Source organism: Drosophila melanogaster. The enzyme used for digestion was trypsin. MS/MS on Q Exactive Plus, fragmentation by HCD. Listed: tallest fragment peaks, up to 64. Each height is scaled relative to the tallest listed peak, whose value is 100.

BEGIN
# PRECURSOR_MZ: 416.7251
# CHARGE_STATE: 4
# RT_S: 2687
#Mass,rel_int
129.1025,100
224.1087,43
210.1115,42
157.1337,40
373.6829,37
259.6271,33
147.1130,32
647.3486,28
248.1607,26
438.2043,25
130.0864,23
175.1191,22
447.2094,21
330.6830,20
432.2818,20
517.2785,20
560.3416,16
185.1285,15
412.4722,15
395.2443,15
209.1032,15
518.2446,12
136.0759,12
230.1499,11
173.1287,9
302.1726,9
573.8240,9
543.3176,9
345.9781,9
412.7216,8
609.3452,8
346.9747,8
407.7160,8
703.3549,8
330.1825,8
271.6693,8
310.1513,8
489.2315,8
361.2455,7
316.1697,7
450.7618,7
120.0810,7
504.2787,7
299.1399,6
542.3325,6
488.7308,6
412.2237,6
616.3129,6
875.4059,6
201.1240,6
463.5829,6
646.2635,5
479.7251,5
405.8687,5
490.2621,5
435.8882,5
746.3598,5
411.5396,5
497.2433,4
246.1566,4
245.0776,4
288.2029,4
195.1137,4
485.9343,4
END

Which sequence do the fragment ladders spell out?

From precursor m/z 416.7251 and charge 4+, the neutral mass comes to 1662.871 Da.

Here is the y series, read from the C-terminus and starting from water plus a proton (19.018):
y1 147.1130: +128.0952 = K
y2 248.1607: +101.0477 = T
y3 361.2455: +113.0848 = L/I
y4 432.2818: +71.0363 = A
y5 560.3416: +128.0598 = Q
From: last y ion; to: whole peptide (MH+); difference: 1103.54 = a stretch that the mass alone does not identify

The b series is read from the N-terminus and starts from a proton (1.007):
b2 209.1032: +208.0959 = a gap that fits A + H (order open)
b3 310.1513: +101.0481 = T
b4 447.2094: +137.0581 = H
b5 518.2446: +71.0352 = A
b7 746.3598: +228.1152 = a gap that fits D + L/I, or E + V (order open)
b8 875.4059: +129.0461 = E

Between the cleavages of b 875.4059 and y 560.3416, by the precursor mass: 229.14 = a gap that fits K + T (order open)

That gives [208.0959]THA[228.1152]E[229.14]QALTK; these steps do not settle the rest. L = Leu or Ile.

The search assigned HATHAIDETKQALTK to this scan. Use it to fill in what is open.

208.0959 = HA (calculated 208.096)
228.1152 = ID (calculated 228.111)
229.14 = TK (calculated 229.143)
The whole peptide comes to 1662.869 Da, against 1662.871 measured.

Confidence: secure
Fragment ions:
147.1130	y1 +K
248.1607	y2 +T
361.2455	y3 +L
432.2818	y4 +A
560.3416	y5 +Q
230.1499	y6^3 +K
395.2443	y7^2 +T
517.2785	y9^2 +DE
573.8240	y10^2 +I
609.3452	y11^2 +A
485.9343	y13^3 +TH
209.1032	b2 +HA
310.1513	b3 +T
447.2094	b4 +H
224.1087	b4^2
518.2446	b5 +A
259.6271	b5^2
316.1697	b6^2 +I
746.3598	b7 +D
373.6829	b7^2
875.4059	b8 +E
438.2043	b8^2
488.7308	b9^2 +T
411.5396	b11^3 +KQ
129.1025	y1-18
130.0864	y1-17
542.3325	y5-18
543.3176	y5-17
271.6693	y5-18^2
450.7618	y8-18^2
479.7251	b9-18^2
412.2237	p-18^4
412.4722	p-17^4
157.1337	internal-AI-28
185.1285	internal-AI
245.0776	internal-DE
412.7216	p-17^4 isotope